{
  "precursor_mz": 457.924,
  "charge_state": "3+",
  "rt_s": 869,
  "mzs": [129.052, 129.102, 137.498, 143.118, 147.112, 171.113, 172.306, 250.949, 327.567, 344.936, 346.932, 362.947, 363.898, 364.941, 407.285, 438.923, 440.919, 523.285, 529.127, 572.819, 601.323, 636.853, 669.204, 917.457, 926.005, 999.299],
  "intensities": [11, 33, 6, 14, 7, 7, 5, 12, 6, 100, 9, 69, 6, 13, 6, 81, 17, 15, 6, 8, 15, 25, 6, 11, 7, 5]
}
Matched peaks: {"129.102": "y1-H2O+", "143.118": "a2+", "147.112": "y1+", "171.113": "b2+", "523.285": "y9++", "572.819": "y10++", "601.323": "y11++", "636.853": "y12++", "917.457": "y8+"}
Candidates:
1. VAGVKDANKENVK (99%)
Mods: none
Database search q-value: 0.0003
Taxon: Bacillus atrophaeus
Observed mass: 1370.750 Da

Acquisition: In terms of species, the sample is from Bacillus atrophaeus ATCC 9372. Sample details: strain: ATCC 9372; material: spores; extract: SDS-PAGE single band, trypsin digest. The digestion used trypsin. Instrument | Q Exactive HF.